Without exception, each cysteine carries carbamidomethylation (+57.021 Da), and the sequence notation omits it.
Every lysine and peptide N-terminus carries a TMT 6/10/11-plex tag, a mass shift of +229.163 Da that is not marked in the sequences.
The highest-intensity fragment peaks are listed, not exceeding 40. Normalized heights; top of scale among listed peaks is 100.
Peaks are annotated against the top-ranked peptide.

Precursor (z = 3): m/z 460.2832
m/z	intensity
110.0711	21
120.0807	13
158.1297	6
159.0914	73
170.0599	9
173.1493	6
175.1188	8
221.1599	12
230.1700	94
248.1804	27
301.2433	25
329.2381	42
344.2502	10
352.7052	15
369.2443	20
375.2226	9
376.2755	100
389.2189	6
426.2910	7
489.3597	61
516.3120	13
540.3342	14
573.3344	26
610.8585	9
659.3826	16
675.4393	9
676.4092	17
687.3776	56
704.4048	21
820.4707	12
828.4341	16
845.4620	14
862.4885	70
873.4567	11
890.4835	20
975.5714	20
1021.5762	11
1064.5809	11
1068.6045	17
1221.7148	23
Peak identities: 376.28 is y1 +K, 489.36 is y2 +L, 675.44 is y3 +W, 704.40 is b4, 352.71 is b4^2, 890.48 is b5 +W, 516.31 is b2-17, 573.33 is b3-17, 687.38 is b4-17, 873.46 is b5-17, 676.41 is a4, 862.49 is a5, 120.08 is immonium F, 159.09 is immonium W, 230.17 is whole tag
Leading candidate: RFGNWLK (confidence 98%)
PTMs: only the fixed ones
Elemental formula: C60[13C]8H105N15[15N]2O13
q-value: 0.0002
Precursor neutral mass: 1377.828 Da
Residues whose order the peaks leave open: R1-N4

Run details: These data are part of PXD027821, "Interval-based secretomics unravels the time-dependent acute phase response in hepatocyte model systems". Sample source (organism): Homo sapiens. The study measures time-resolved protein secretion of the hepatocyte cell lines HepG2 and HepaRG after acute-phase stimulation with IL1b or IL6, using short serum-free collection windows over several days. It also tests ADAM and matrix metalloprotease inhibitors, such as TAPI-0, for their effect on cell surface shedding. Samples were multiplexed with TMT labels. The sample: material: secretome (cell culture supernatant). Proteins were proteolysed with trypsin. The mass spectrometer was Q Exactive.